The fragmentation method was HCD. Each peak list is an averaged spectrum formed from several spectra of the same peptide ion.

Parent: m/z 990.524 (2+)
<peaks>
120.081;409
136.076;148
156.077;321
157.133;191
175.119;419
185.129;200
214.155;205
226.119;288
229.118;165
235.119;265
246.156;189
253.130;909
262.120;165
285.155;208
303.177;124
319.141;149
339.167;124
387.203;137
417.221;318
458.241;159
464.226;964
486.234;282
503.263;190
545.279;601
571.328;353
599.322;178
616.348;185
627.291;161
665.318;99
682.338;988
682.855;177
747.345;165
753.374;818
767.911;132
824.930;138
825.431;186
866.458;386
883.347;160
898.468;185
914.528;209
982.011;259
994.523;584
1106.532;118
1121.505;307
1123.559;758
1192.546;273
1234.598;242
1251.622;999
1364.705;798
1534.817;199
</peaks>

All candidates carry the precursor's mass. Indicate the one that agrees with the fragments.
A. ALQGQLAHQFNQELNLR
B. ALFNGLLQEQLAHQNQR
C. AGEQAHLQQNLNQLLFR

B fits best. In terms of matched b and y ions, the counts are 3 for A, 19 for B and 1 for C.

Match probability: 0.99
Annotated peaks: {"120.081": "immonium F", "157.133": "a(2)", "175.119": "y(1)", "185.129": "b(2)", "262.120": "int FN", "285.155": "int NGL", "303.177": "y(2)", "319.141": "int FNG", "417.221": "y(3)", "486.234": "b(5)-NH3", "503.263": "b(5)", "545.279": "y(4)", "599.322": "b(6)-NH3", "616.348": "b(6)", "665.318": "y(5)-NH3", "682.338": "y(5)", "682.855": "y(11)^2", "753.374": "y(6)", "767.911": "y(13)^2", "824.930": "y(14)^2", "825.431": "y(14)^2+i", "866.458": "y(7)", "898.468": "y(15)^2", "982.011": "prec-NH3^2", "994.523": "y(8)", "1106.532": "y(9)-NH3", "1123.559": "y(9)", "1234.598": "y(10)-NH3", "1251.622": "y(10)", "1364.705": "y(11)", "1534.817": "y(13)"}